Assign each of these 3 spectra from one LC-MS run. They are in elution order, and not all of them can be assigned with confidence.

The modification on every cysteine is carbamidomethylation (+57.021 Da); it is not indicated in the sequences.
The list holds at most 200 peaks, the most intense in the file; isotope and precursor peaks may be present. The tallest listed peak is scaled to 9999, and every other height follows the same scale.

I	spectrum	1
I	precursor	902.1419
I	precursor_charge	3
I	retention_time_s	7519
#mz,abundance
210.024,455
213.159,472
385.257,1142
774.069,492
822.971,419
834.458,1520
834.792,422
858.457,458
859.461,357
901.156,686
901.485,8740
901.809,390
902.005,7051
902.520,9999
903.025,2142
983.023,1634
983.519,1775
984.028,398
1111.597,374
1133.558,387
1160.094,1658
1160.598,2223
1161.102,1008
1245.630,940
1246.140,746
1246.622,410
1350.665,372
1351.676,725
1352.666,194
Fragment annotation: y3 +PLR at 385.257, y10 at 1111.597, y18^2 at 983.023, y21^2 +PEQ at 1160.094, y23^2 +GN at 1245.630, b2 +LV at 213.159, y18^2+i at 983.519, y18^2+2i at 984.028, y21^2+i at 1160.598, y21^2+2i at 1161.102, y23^2+i at 1246.140
Top hit: LVGNPEQPEVVGTRDPGKDLTDPLR with an M+2 precursor
Confidence in the match: low, 60%
Next best: something unlisted, low, 40%

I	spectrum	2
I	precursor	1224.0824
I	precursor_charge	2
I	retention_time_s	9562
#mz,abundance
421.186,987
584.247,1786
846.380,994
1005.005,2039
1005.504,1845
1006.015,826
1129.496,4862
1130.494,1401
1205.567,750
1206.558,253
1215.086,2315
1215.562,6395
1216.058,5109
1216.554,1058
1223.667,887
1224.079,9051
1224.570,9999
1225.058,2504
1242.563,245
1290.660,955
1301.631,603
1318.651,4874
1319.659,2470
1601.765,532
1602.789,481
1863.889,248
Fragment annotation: y3 +CNK at 421.186, y4 +Y at 584.247, y6 +YV at 846.380, y9 +PAD at 1129.496, b10 at 1205.567, b11 +I at 1318.651, b14 +PAD at 1601.765, b16 +YV at 1863.889, b11-NH3 at 1301.631, a11 at 1290.660, precursor-NH3^2 at 1215.562, precursor^2 at 1224.079, y9+i at 1130.494, precursor-NH3^2+i at 1216.058, precursor-NH3^2+2i at 1216.554, b11+i at 1319.659
Top hit: QWRDVSYNGVIPADYVYCNK
Confidence in the match: fairly high, 90%

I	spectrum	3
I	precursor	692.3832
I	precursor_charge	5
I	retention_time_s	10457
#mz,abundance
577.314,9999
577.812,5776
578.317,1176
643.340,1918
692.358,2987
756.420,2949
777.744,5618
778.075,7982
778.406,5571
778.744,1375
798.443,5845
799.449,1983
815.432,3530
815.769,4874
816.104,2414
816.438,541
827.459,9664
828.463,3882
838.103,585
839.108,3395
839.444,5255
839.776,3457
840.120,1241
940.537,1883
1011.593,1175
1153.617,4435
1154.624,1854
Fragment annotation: y11 at 1153.617, y11^2 at 577.314, y22^3 at 777.744, y23^3 +I at 815.432, y24^3 +A at 839.108, b6 at 643.340, b7 +L at 756.420, b8 +A at 827.459, b9 +I at 940.537, b10 +A at 1011.593, y11^2+i at 577.812, y11^2+2i at 578.317, y22^3+i at 778.075, y22^3+2i at 778.406, y22^3+3i at 778.744, y23^3+i at 815.769, y23^3+2i at 816.104, y23^3+3i at 816.438, b8+i at 828.463, y24^3+i at 839.444, y24^3+2i at 839.776, y11+i at 1154.624
Top hit: KTQVDALAIAIGTSHGAYKFTKPPTGDVLAIDR with an M+3 precursor
Confidence in the match: low, 60%
Next best: something unlisted, low, 40%

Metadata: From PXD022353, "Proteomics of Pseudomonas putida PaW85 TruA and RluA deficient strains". The sample originates from Pseudomonas putida KT2440. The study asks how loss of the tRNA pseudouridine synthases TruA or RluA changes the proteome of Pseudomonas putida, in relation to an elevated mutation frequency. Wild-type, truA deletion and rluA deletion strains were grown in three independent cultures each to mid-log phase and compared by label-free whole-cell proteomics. The digestion used trypsin. Run on LTQ Orbitrap XL.